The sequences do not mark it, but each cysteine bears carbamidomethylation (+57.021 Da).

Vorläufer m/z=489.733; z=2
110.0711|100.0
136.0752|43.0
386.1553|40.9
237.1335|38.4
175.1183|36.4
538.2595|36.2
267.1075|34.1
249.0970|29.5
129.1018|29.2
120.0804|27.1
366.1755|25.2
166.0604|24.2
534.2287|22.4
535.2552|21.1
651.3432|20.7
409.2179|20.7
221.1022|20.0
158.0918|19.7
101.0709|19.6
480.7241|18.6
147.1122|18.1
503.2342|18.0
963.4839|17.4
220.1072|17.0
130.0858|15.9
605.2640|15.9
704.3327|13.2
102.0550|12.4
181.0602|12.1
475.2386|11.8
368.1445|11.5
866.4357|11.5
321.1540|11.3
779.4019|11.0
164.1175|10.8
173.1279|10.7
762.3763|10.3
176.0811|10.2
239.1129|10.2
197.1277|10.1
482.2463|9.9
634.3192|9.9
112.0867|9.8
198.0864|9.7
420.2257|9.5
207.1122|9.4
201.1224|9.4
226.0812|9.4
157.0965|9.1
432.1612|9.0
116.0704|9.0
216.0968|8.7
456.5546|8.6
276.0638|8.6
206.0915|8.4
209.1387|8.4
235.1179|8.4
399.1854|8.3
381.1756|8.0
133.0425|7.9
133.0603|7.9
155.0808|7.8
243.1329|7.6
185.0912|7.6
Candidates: {"QDTVDCLK": 0.90}
Chemical formula: C39H67N11O16S | Monoisotopic mass: 977.4488 Da | Bonds covered: 4 of 7 | Protein: Calcium/calmodulin-dependent protein kinase type II (bma-unc-43, A0A1I9GCA4) | Residues: 293-300 | Protein's organism: Brugia malayi | Measured neutral mass: 977.451 Da
Ion assignments: 129.1018 y1-H2O+ | 535.2552 y4+ | 101.0709 a1+ | 480.7241 precursor-H2O++ | 147.1122 y1+ | 130.0858 y1-NH3+ | 634.3192 y5+ | 420.2257 y3+ | 226.0812 b2-H2O+ | 216.0968 a2+ | 133.0425 imm. C(cam)
Another precursor seems to contribute: VHEHPSQIEAYR/3 at m/z 489.24, with 175.1183 y1+ | 237.1335 b2+ | 366.1755 b3+ | 409.2179 y3+ | 503.2342 b4+ | 538.2595 y4+ | 651.3432 y5+ | 779.4019 y6+ | 866.4357 y7+ | 963.4839 y8+

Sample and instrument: The sample analysed here came from Brugia malayi. Experimental condition: material: microfilariae; time: microfilariae; treatment: PNGase F deglycosylation in 18O water; extract: total tryptic peptides (no enrichment). For digestion, trypsin was used. Note that the data were acquired on Q Exactive with HCD fragmentation.